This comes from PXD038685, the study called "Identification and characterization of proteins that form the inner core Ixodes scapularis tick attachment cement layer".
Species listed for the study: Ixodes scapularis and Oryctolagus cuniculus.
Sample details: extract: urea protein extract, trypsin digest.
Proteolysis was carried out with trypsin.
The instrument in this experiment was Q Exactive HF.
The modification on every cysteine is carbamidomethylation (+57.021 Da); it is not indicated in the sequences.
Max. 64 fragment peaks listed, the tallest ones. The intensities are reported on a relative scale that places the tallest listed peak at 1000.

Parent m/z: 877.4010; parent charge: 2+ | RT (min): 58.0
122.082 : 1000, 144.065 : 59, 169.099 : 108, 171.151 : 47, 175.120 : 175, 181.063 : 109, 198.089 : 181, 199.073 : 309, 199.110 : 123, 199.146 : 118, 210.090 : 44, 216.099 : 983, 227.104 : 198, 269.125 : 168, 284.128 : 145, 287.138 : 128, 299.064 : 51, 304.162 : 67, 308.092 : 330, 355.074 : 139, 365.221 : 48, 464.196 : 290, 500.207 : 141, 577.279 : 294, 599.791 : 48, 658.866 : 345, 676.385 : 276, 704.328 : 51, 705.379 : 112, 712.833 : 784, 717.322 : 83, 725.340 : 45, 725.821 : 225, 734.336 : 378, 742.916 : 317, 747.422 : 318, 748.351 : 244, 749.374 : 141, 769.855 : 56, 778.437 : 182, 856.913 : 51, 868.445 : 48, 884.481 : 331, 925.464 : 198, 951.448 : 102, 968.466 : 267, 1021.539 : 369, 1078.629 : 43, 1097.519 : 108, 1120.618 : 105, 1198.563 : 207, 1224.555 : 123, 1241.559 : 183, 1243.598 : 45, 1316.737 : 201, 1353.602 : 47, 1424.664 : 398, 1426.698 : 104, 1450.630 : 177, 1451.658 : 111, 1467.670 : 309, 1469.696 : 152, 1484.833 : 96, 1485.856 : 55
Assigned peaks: none
Proposed sequence: unknown
Neutral mass: 1752.787 Da